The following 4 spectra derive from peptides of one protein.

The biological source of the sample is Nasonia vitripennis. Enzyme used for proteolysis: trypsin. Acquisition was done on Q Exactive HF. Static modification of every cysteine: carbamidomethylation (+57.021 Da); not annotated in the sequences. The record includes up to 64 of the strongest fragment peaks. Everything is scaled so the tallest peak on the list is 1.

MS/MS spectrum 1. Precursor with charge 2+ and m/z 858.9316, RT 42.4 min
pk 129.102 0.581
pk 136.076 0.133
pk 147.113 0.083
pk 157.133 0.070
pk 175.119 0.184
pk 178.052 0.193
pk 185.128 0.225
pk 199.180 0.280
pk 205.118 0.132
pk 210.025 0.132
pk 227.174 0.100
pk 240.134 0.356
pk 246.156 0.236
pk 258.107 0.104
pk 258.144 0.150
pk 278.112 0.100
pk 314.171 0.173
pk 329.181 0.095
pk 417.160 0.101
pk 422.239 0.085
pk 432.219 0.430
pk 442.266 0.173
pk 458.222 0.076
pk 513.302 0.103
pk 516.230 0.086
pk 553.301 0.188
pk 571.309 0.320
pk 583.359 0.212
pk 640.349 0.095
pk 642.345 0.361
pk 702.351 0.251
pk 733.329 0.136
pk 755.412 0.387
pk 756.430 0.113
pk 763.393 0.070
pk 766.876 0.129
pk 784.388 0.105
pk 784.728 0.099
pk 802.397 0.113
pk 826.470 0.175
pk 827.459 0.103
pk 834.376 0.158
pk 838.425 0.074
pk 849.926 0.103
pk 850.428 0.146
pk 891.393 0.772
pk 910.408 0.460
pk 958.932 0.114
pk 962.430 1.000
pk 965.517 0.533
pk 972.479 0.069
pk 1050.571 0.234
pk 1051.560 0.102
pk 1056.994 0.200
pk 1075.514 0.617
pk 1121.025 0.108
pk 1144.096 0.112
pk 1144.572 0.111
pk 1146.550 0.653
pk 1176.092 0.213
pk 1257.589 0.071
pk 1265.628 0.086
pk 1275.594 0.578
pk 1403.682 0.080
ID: IAEKEALAGTWDGEAR - 0.99
Peak labels: 157.133: a2; 175.119: y1; 185.128: b2; 240.134: internal-EK-H2O; 246.156: y2; 258.107: internal-GEA; 258.144: internal-EK; 314.171: b3; 329.181: internal-AEK; 432.219: y4; 442.266: b4; 458.222: internal-AEKE; 553.301: b5-H2O; 571.309: b5; 642.345: b6; 702.351: y13²⁺; 733.329: y6; 766.876: y14²⁺; 802.397: y15²⁺; 826.470: b8; 834.376: y7; 849.926: p-H2O²⁺; 850.428: p-NH3²⁺; 891.393: y8; 962.430: y9; 1075.514: y10; 1146.550: y11; 1257.589: y12-H2O; 1275.594: y12; 1403.682: y13

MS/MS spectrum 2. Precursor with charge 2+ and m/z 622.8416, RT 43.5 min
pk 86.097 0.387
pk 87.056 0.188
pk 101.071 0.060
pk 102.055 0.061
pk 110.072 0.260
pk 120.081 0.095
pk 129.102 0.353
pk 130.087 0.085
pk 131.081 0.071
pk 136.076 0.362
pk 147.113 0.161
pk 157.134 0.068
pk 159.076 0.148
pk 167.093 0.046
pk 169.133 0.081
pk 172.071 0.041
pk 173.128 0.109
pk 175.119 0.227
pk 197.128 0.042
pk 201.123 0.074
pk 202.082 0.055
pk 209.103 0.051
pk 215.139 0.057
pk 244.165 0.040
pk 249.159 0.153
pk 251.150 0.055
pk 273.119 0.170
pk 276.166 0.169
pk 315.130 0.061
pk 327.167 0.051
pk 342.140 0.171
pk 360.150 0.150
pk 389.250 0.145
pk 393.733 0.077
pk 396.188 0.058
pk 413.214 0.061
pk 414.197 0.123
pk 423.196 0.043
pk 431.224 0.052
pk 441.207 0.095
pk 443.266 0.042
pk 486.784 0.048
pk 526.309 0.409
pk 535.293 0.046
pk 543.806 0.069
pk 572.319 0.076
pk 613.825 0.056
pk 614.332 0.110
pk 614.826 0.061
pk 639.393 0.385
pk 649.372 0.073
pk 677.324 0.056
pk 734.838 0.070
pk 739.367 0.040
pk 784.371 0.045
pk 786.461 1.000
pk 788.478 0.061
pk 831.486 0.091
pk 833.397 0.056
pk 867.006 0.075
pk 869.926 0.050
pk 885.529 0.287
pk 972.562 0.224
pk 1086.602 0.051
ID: TGNSVFLHITR - 0.99
Peak labels: 86.097: imm(L/I); 87.056: imm(N); 110.072: imm(H); 120.081: imm(F); 131.081: a2; 159.076: b2; 172.071: internal-GN; 175.119: y1; 197.128: internal-IT-H2O; 202.082: internal-NS; 215.139: internal-IT; 251.150: internal-LH; 273.119: b3; 276.166: y2; 342.140: b4-H2O; 360.150: b4; 389.250: y3; 393.733: y6²⁺; 441.207: b5-H2O; 443.266: y7²⁺; 486.784: y8²⁺; 526.309: y4; 535.293: y9-NH3²⁺; 543.806: y9²⁺; 572.319: y10²⁺; 614.332: p-NH3²⁺; 639.393: y5; 786.461: y6; 885.529: y7; 972.562: y8; 1086.602: y9

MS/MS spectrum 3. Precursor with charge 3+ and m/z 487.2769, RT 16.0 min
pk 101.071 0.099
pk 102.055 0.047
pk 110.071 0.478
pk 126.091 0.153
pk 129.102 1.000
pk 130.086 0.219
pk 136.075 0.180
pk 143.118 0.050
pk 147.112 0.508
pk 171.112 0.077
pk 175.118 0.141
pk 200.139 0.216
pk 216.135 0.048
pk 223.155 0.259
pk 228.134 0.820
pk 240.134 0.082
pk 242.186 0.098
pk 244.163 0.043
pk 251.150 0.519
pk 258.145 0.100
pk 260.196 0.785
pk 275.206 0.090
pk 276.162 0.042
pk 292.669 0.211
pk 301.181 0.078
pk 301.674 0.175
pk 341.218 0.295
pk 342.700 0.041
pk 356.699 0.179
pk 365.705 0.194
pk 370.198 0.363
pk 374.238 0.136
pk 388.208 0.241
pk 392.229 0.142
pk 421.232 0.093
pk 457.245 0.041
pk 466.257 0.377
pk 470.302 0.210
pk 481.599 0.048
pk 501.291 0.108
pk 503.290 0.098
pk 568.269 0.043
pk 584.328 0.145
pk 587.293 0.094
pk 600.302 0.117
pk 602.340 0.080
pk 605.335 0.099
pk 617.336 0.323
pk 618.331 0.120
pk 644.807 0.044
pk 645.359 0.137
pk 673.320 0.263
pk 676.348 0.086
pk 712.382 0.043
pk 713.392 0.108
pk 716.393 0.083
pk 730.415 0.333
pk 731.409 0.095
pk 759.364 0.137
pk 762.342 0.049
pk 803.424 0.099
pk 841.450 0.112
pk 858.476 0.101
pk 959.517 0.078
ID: HLHLTQLNNNKK - 0.99
Peak labels: 101.071: imm(Q); 110.071: imm(H); 129.102: y1-H2O; 130.086: y1-NH3; 147.112: y1; 200.139: internal-LN-CO; 223.155: a2; 228.134: internal-LN; 251.150: b2; 275.206: y2; 292.669: b5-H2O²⁺; 301.674: b5²⁺; 356.699: b6-H2O²⁺; 365.705: b6²⁺; 370.198: b3-H2O; 388.208: b3; 421.232: y7-NH3²⁺; 481.599: p-NH3³⁺; 501.291: b4; 503.290: y4; 584.328: b5-H2O; 600.302: y5-NH3; 602.340: b5; 605.335: y10²⁺; 617.336: y5; 712.382: b6-H2O; 713.392: y6-NH3; 730.415: y6; 841.450: y7-NH3; 858.476: y7; 959.517: y8

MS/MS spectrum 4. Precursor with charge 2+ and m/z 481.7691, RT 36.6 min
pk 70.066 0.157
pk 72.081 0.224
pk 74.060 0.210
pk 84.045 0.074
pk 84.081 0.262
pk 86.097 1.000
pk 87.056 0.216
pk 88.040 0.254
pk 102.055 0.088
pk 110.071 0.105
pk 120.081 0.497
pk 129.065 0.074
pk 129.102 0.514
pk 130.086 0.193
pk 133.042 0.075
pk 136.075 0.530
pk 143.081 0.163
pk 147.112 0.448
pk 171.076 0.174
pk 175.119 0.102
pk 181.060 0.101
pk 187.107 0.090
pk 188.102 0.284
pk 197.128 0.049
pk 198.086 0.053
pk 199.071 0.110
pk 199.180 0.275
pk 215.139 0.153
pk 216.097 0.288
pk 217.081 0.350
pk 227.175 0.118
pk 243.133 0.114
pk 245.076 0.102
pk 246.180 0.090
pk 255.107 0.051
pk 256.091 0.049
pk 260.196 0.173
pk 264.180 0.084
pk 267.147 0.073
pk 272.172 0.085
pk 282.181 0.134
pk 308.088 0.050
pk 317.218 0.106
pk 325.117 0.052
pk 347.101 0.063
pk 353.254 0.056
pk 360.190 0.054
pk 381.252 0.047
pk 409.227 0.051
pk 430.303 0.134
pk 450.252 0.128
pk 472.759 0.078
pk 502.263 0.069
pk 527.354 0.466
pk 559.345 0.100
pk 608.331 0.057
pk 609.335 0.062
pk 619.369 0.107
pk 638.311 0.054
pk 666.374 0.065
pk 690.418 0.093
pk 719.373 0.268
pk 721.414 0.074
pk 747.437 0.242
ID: NTGYPLAVK - 0.99
Peak labels: 70.066: imm(P); 72.081: imm(V); 74.060: imm(T); 84.081: imm(K-NH3); 86.097: imm(L/I); 87.056: a1; 129.102: y1-H2O; 130.086: y1-NH3; 136.075: imm(Y); 147.112: y1; 188.102: a2; 198.086: b2-H2O; 199.071: b2-NH3; 216.097: b2; 246.180: y2; 255.107: b3-H2O; 256.091: b3-NH3; 264.180: y5²⁺; 282.181: internal-PLA; 317.218: y3; 430.303: y4; 472.759: p-H2O²⁺; 527.354: y5; 690.418: y6; 747.437: y7

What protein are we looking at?
Ubiquitin carboxyl-terminal hydrolase (100122689, A0A7M7TC85).

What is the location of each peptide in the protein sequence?
TGNSVFLHITR (60-70), IAEKEALAGTWDGEAR (150-165), HLHLTQLNNNKK (170-181), NTGYPLAVK (229-237).

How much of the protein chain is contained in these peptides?
They cover 6% of the protein, 48 of its 801 residues.